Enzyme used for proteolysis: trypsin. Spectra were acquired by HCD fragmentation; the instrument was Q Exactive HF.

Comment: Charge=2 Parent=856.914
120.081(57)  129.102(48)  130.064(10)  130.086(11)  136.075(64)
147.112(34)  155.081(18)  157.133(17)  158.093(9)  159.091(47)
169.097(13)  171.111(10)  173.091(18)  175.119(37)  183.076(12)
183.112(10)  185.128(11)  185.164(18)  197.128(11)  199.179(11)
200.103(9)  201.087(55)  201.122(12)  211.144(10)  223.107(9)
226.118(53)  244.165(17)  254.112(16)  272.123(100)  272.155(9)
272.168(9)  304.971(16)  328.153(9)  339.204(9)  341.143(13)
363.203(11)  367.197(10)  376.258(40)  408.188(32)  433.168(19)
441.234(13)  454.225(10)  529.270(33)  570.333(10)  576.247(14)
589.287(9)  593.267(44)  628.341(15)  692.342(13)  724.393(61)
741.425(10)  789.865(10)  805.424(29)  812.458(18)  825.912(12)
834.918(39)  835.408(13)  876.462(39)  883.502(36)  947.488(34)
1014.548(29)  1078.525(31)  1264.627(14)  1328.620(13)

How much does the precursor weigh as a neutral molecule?
1711.813 Da = 2 × (m/z − 1.00728).

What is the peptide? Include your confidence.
{"EAALSYMAALVNANM(ox)K": "very strong"}

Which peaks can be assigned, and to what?
  129.102 y1-H2O
  130.086 y1-NH3
  136.075 imm Y
  147.112 y1
  173.091 a2
  183.076 b2-H2O
  201.087 b2
  254.112 b3-H2O
  272.123 b3
  367.197 b4-H2O
  408.188 y3
  454.225 b5-H2O
  529.270 y5-CH4SO
  576.247 y5-NH3
  593.267 y5
  628.341 y6-CH4SO
  692.342 y6
  741.425 y7-CH4SO
  805.424 y7
  812.458 y8-CH4SO
  876.462 y8
  883.502 y9-CH4SO
  947.488 y9
  1078.525 y10
  1264.627 y12-CH4SO
  1328.620 y12

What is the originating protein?
Ubiquitin conjugation factor E4 B (Ube4b, Q9ES00), residues 526 to 541 (shared; other genes: 1).